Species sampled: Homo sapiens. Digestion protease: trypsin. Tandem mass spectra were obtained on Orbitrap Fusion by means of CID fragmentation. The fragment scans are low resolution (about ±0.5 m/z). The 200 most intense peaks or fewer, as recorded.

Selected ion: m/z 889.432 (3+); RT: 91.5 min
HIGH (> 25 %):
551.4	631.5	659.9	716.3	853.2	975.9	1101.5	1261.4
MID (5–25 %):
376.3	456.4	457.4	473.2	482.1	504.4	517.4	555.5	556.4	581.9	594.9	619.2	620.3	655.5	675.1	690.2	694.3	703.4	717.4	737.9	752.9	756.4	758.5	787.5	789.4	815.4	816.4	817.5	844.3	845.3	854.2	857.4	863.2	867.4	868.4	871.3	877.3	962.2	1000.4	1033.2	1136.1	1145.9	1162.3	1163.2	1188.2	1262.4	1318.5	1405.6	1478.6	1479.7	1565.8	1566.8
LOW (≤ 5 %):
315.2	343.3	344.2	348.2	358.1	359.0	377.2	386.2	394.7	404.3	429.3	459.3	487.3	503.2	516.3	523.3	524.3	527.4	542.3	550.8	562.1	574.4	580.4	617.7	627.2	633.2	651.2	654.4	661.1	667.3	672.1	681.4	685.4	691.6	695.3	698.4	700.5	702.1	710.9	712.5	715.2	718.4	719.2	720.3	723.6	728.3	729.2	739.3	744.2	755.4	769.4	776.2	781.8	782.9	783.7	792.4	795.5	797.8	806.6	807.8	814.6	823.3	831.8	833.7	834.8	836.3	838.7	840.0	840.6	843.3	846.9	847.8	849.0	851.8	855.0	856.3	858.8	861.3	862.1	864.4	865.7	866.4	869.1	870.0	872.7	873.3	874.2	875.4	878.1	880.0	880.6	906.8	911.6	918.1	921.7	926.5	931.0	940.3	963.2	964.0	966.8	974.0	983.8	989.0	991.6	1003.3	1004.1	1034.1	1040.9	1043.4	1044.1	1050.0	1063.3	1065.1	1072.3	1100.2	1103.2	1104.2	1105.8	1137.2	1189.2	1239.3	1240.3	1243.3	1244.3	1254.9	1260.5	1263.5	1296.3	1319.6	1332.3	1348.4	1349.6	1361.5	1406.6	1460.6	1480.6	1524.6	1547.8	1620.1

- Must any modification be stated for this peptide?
  Yes, it carries a TMT 6/10/11-plex tag on the N-terminus, carbamidomethylation on C3, carbamidomethylation on C11, carbamidomethylation on C14 and a TMT 6/10/11-plex tag on K20.

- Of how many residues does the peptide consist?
  It contains 20 residues.

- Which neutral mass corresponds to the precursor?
  Result 2665.274 Da; calc: (m/z − 1.00728) × 3.

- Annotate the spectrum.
  y1 at 376.3; y1+i at 377.2; b2 at 459.3; y2 at 504.4; b7²⁺ at 517.4; y8²⁺ at 551.4; b8²⁺ at 581.9; y9²⁺ at 594.9; y3 or b3 at 619.2; b10²⁺ at 659.9; y11²⁺ at 703.4; y4 or b4 at 716.3; y12²⁺ at 752.9; y5 at 787.5; b5 at 815.4; b5+i at 816.4; y6 at 844.3; y6+i at 845.3; y14²⁺ at 853.2; y15²⁺ at 926.5; y16²⁺ or b16²⁺ at 975.9; y8 at 1101.5; b8 at 1162.3; b8+i at 1163.2; b9 at 1261.4; b9+i at 1262.4; b10 at 1318.5; b10+i at 1319.6; y10 at 1348.4; y11 at 1405.6; y11+i at 1406.6; b11 at 1478.6; b11+i at 1479.7; b12 at 1565.8; b12+i at 1566.8

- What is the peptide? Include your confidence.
  [TMT6plex]-TQC[Carbamidomethyl]PVFAEVGC[Carbamidomethyl]SPC[Carbamidomethyl]GAPDQK[TMT6plex]
P(correct): 99%

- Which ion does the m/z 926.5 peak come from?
  Peak at m/z 926.5, assigned y15²⁺: the last 15 residues (FAEVGCSPCGAPDQK), charge 2+.

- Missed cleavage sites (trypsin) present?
  It has none.

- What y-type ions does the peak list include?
  y1, y2, y5, y6, y8, y9, y10, y11, y12, y14 and y15.

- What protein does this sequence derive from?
  Probable E3 ubiquitin-protein ligase HECTD4 (HECTD4, Q9Y4D8), residues 584 to 603.